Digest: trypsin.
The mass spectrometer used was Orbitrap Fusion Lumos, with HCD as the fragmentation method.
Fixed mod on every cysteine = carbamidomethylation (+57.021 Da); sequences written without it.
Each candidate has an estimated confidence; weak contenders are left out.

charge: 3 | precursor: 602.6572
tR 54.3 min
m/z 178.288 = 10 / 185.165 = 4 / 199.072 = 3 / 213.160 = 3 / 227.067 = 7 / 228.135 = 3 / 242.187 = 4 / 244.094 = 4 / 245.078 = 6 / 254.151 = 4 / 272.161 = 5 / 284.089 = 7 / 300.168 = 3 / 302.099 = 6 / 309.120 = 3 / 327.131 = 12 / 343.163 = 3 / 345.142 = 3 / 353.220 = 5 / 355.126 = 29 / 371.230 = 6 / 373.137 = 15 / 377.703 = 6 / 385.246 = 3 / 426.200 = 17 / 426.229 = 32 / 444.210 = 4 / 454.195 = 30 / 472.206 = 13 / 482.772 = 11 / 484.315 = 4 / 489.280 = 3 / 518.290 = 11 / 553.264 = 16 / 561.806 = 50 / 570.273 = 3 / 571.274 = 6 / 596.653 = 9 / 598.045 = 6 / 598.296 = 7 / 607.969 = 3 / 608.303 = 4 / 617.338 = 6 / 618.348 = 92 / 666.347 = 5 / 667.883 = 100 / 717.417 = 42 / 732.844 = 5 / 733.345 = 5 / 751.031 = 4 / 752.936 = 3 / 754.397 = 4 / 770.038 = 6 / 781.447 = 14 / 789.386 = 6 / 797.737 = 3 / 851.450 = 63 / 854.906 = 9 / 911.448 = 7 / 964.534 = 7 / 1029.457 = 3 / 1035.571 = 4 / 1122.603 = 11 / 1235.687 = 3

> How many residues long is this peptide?
Length: 18 residues.

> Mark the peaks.
667.883 is y13++; 618.348 is y12++; 851.450 is y8; 561.806 is y11++; 717.417 is y14++; 426.229 is y8++; 454.195 is b5-H2O; 355.126 is b4-H2O; 553.264 is b6-H2O; 373.137 is b4; 781.447 is y16++; 472.206 is b5; 1122.603 is y11; 518.290 is y10++; 482.772 is y9++; 596.653 is precursor-H2O+++; 227.067 is b2-H2O; 284.089 is b3-H2O; 964.534 is y9; 617.338 is y6; 377.703 is y7++; 571.274 is b6; 245.078 is b2; 302.099 is b3; 371.230 is internal VISA; 272.161 is internal ISA; 666.347 is b7-H2O; 254.151 is internal ISA-H2O; 244.094 is internal DGA; 1035.571 is y10; 754.397 is y7; 444.210 is a5; 185.165 is internal VI-CO; 1235.687 is y12; 489.280 is y5; 345.142 is a4; 213.160 is internal VI; 228.135 is internal QV; 385.246 is internal ISAL; 343.163 is internal DGAV; 752.936 is y15++; 300.168 is y6-H2O++

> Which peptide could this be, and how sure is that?
#1 EDGAVVISALPHQVSGAR: confident

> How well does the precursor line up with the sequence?
theoretical_mz=602.6550; error=+3.7 ppm.